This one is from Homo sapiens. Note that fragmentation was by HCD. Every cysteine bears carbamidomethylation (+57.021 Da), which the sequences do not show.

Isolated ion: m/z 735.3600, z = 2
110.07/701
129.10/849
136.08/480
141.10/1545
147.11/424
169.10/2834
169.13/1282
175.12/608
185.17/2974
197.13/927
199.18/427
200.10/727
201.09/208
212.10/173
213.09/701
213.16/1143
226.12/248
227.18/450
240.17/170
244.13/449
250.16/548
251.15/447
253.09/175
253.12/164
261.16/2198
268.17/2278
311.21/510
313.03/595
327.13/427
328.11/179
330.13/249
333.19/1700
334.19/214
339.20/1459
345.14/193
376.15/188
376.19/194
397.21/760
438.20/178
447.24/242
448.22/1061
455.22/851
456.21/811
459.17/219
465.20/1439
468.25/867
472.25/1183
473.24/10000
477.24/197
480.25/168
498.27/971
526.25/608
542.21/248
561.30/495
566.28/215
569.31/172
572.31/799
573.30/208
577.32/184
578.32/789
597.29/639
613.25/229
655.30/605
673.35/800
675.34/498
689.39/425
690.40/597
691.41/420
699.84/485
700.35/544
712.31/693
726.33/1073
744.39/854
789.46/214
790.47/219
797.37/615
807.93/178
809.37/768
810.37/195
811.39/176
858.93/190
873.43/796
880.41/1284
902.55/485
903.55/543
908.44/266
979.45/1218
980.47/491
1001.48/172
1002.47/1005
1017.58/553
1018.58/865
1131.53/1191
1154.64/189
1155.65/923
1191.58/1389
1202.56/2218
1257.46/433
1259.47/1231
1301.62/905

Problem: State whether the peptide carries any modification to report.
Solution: Yes, it has deamidation on N12.

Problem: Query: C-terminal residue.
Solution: Residue: lysine (K).

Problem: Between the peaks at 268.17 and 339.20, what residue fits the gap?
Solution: Difference 71.03, in line with alanine (A) (residue mass 71.04).

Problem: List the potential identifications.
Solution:
* APVAEEEATVPN[+0.9840]NK	0.95

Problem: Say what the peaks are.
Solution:
mz,ion
129.10,y1-H2O+
141.10,a2+
147.11,y1+
169.10,b2+
169.13,int(PV-CO)
197.13,int(PV)
201.09,int(AE)
213.09,int(PN[+0.9840])
240.17,a3+
244.13,y2-NH3+
250.16,b3-H2O+
261.16,y2+
268.17,b3+
311.21,a4+
327.13,int(PN[+0.9840]N)
330.13,int(AEE)
339.20,b4+
376.19,y3+
397.21,int(PVAE)
455.22,y4-H2O+
456.21,y4-NH3+
459.17,int(AEEE)
468.25,b5+
473.24,y4+
526.25,int(PVAEE)
572.31,y5+
597.29,b6+
655.30,int(PVAEEE)
673.35,y6+
699.84,y13++
700.35,y13++ 13C
726.33,b7+
744.39,y7+
797.37,b8+
873.43,y8+
880.41,b9-H2O+
1002.47,y9+
1202.56,y11+
1301.62,y12+